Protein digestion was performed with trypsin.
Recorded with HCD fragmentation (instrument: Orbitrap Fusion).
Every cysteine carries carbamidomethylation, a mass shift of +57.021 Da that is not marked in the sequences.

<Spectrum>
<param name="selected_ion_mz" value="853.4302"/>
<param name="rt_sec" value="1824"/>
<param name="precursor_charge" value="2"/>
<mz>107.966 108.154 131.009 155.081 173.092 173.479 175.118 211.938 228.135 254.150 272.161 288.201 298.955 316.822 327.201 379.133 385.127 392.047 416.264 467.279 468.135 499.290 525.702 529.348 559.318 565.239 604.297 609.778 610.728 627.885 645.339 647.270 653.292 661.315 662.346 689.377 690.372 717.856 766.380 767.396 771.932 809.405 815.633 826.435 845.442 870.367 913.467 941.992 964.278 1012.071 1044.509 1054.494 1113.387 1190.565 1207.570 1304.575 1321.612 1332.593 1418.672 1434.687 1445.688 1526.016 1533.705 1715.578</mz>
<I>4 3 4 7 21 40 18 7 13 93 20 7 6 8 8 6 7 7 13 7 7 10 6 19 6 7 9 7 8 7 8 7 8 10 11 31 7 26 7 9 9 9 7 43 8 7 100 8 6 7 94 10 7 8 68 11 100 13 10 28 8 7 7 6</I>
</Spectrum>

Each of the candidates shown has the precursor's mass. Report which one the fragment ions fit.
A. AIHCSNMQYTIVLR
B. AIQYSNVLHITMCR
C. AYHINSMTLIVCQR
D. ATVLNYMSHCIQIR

ATVLNYMSHCIQIR, candidate D. In terms of matched b and y ions, the counts are 4 for A, 2 for B, 2 for C and 21 for D.

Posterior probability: 99%
What each peak is:
mz,ion
175.118,y1
288.201,y2
416.264,y3
529.348,y4
689.377,y5
826.435,y6
913.467,y7
1044.509,y8
1207.570,y9
604.297,y9²⁺
1321.612,y10
661.315,y10²⁺
1434.687,y11
717.856,y11²⁺
767.396,y12²⁺
173.092,b2
272.161,b3
499.290,b5
662.346,b6
1418.672,b12
766.380,b13²⁺
809.405,y6-NH3
1190.565,y9-NH3
1304.575,y10-NH3
155.081,b2-H2O
254.150,b3-H2O
228.135,int. LN
327.201,int. VLN
385.127,int. SHC